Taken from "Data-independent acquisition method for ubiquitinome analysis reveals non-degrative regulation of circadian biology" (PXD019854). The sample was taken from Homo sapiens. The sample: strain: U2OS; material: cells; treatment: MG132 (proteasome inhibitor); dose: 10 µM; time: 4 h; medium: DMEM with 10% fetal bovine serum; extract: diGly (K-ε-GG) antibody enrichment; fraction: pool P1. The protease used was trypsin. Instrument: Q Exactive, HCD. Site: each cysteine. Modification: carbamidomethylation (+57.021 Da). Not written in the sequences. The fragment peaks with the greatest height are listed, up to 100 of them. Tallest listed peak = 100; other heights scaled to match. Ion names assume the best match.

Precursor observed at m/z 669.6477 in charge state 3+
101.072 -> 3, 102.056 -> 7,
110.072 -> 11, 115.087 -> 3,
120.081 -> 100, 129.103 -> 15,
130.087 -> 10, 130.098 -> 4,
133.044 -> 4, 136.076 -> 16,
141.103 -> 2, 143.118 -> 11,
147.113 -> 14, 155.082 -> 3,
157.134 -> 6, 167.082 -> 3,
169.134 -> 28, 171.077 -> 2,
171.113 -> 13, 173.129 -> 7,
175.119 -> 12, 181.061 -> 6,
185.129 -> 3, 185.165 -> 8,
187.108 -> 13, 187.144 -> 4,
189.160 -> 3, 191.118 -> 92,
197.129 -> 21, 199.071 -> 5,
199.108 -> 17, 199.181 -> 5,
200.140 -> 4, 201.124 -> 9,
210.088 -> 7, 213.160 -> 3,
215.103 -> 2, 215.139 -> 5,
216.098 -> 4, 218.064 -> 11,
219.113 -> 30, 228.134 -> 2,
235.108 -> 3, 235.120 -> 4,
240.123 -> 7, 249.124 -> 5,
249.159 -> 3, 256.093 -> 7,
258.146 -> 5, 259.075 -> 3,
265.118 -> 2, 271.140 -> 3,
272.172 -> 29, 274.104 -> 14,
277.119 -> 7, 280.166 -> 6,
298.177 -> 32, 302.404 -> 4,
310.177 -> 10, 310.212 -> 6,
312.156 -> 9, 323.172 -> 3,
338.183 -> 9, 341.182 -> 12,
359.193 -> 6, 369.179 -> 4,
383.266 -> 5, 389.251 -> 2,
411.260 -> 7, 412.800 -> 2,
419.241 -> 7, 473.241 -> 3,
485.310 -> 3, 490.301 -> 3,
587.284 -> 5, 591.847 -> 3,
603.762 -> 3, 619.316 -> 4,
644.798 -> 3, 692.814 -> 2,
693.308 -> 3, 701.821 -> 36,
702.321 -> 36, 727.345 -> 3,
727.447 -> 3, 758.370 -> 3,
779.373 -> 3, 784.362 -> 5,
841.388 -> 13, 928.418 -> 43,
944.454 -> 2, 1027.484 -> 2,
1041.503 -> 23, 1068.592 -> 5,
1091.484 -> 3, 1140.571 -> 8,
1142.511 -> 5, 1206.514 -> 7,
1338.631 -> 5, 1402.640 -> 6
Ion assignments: 120.081 Imm-F, 191.118 a2, 702.321 y5, 701.821 y10(2+), 219.113 b2, 136.076 Imm-Y, 129.103 y1-H2O, 274.104 internal-ESG, 147.113 y1, 310.177 y2, 130.087 y1-NH3, 312.156 internal-PVD, 256.093 internal-ESG-H2O, 1206.514 y8, 102.056 Imm-E, 1402.640 y10, 310.212 internal-IPV, 587.284 y4, 1338.631 y10-CH4SO, 1142.511 y8-CH4SO, 258.146 internal-SGI, 1091.484 y7, 644.798 b11-NH3(2+), 603.762 y8(2+), 473.241 y3, 693.308 y10-NH3(2+), 758.370 y11(2+), 1027.484 y7-CH4SO, 692.814 y10-H2O(2+), 944.454 y6
Suggested sequence: AFESGIPVDM[+15.9949]K[+114.0429]DNYYK (99%)
Theoretical neutral mass: 2005.9091 Da
Precursor mass error: +6.0 ppm
Explained intensity: 47%
Bonds covered: 11 of 15
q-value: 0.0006
Protein's organism: Homo sapiens
Order not shown by the fragments: A1-F2, E3-G5, P7-V8